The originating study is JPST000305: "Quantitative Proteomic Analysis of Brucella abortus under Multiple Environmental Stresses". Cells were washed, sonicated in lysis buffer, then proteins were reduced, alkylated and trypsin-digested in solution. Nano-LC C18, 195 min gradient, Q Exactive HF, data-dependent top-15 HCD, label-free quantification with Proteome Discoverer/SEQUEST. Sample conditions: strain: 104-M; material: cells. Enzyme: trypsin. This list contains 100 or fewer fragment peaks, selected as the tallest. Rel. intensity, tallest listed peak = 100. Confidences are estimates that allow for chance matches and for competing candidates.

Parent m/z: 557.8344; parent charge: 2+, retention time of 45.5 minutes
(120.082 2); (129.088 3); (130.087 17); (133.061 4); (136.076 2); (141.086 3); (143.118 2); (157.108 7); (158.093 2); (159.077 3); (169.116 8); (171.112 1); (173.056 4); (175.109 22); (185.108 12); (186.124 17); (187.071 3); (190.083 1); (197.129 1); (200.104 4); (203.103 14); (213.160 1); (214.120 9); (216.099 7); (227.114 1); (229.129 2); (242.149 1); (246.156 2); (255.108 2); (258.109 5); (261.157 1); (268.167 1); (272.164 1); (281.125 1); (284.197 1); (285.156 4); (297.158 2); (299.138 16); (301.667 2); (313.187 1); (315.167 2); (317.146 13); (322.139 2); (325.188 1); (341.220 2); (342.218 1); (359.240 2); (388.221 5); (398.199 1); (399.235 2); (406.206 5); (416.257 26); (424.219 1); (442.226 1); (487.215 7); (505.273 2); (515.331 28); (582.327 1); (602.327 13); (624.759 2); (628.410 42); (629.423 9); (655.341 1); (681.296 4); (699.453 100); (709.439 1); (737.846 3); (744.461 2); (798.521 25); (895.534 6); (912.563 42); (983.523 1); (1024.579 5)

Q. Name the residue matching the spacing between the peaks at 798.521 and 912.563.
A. The spacing comes out at 114.042. That corresponds to asparagine (N), residue mass 114.043.

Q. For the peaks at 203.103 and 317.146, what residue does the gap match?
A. Delta = 114.043; match: asparagine (N) (residue mass 114.043).

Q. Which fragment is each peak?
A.
246.156  y2
359.240  y3
416.257  y4
515.331  y5
628.410  y6
699.453  y7
798.521  y8
912.563  y9
203.103  b2
317.146  b3
157.108  y1-H2O
158.093  y1-NH3
229.129  y2-NH3
342.218  y3-NH3
399.235  y4-NH3
895.534  y9-NH3
299.138  b3-H2O
398.199  b4-H2O
582.327  b6-H2O
175.109  a2
143.118  int. VA-CO
171.112  int. VA
186.124  int. NV-CO
213.160  int. LV
214.120  int. NV
216.099  int. TN
242.149  int. GLA
284.197  int. VAL
285.156  int. NVA
297.158  int. TNV-H2O
315.167  int. TNV
341.220  int. ALVG

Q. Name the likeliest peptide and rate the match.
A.
* TTNVALVGLAR | almost certain, 99%

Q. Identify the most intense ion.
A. The m/z 699.453 peak is y7, meaning the last 7 residues (ALVGLAR), charge 1+.

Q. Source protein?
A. Hypothetical oxidoreductase (BruAb2_0263, Q579I6), residues 2 to 12.

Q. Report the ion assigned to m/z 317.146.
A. The identity of the m/z 317.146 peak is b3: the first 3 residues (TTN), charge 1+.